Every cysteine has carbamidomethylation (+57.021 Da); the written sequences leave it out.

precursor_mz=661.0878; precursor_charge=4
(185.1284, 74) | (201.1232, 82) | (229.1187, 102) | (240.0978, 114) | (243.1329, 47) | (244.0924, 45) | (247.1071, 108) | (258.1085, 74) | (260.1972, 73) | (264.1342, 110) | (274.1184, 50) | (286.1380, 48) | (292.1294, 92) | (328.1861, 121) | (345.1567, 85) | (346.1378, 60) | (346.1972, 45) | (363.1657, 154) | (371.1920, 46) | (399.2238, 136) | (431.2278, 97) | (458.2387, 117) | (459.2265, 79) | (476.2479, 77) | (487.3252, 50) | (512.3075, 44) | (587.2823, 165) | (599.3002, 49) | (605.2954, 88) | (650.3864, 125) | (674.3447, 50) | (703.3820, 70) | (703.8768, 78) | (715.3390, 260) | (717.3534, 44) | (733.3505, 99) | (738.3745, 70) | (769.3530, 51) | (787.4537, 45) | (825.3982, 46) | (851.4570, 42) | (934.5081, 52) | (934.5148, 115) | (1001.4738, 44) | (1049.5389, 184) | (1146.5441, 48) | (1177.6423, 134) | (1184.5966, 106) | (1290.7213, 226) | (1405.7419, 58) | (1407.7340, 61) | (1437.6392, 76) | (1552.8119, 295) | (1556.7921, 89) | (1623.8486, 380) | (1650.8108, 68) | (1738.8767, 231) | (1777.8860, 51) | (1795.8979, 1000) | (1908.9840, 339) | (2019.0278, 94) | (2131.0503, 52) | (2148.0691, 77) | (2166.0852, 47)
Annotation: internal AI 185.1284, internal DL-CO 201.1232, internal DL 229.1187, internal EQ-H2O 240.0978, internal IE 243.1329, internal GDA 244.0924, internal EQ 258.1085, y(2) 260.1972, a(2) 264.1342, b(2)-H2O 274.1184, internal LGD 286.1380, b(2) 292.1294, b(3)-H2O 345.1567, b(3)-NH3 346.1378, b(3) 363.1657, internal IEQ 371.1920, b(4)-H2O 458.2387, b(4)-NH3 459.2265, b(4) 476.2479, y(4) 487.3252, b(5)-H2O 587.2823, y(15)^3 599.3002, b(5) 605.2954, y(5) 650.3864, y(11)^2 703.3820, b(6)-H2O 715.3390, b(6) 733.3505, y(6) 787.4537, y(7) 934.5148, y(8) 1049.5389, y(9) 1177.6423, y(10) 1290.7213, y(11) 1405.7419, y(12) 1552.8119, y(13) 1623.8486, y(14) 1738.8767, y(15)-H2O 1777.8860, y(15) 1795.8979, y(16) 1908.9840, y(17)-H2O 2019.0278, y(18)-H2O 2148.0691, y(18) 2166.0852
Rank 1: QYAIEQLGDAFDLKDFHYQVLK
Confidence: 0.99
Molecular formula: C123H181N29O36 | Precursor mass error: -0.1 ppm | Source protein: DUF885 domain-containing protein (NEMVEDRAFT_v1g208975, A7S9S9) | Taxon: Nematostella vectensis

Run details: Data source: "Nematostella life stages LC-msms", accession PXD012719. The specimen is from Nematostella vectensis. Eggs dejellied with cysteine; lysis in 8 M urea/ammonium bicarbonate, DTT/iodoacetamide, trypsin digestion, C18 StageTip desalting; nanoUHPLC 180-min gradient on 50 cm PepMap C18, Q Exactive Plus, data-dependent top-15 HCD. Peptides were produced with trypsin as the protease. The peak lists were processed by MaxQuant, which moves fragments of known charge to their 1+ m/z.